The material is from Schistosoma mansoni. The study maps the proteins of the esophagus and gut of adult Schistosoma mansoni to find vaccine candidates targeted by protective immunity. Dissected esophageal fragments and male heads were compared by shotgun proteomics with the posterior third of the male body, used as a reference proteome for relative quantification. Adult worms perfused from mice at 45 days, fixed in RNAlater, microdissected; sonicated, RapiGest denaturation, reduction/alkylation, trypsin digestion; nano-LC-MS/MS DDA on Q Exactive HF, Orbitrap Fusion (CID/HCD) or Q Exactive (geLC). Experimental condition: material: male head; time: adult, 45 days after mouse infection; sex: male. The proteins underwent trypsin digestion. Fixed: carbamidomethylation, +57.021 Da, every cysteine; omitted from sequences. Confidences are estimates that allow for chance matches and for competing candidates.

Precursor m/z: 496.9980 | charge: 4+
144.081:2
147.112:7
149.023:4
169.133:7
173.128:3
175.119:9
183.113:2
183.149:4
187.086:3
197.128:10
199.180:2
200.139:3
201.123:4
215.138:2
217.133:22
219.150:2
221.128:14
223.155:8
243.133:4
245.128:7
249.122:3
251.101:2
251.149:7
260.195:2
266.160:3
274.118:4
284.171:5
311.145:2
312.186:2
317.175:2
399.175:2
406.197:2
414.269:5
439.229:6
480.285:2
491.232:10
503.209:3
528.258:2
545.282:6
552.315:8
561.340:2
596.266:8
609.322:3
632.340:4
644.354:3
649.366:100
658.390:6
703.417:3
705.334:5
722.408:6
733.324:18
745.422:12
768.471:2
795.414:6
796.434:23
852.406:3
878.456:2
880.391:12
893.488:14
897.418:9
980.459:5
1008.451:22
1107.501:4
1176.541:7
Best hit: HIETDHFQVSFVFNHK (99%)
Matched intensity: 26%
Order taken from the database: H1-I2, E3-D5, S10-F11, F13-N14
Labelled peaks:
- 147.112: y_1
- 223.155: a_2
- 251.149: b_2
- 266.160: y_2-H2O
- 284.171: y_2
- 399.175: internal-FNH
- 528.258: y_4-NH3
- 545.282: y_4
- 596.266: b_5
- 644.354: y_5
- 705.334: a_6
- 733.324: b_6
- 878.456: y_7
- 880.391: b_7
- 980.459: a_8
- 1008.451: b_8
- 1176.541: b_10-H2O
Looks chimeric with: VPFPLTYR/2 at m/z 496.78, with y_1 175.119, b_2 197.128, y_3 439.229, y_4 552.315, y_5 649.366, y_6 796.434, y_7 893.488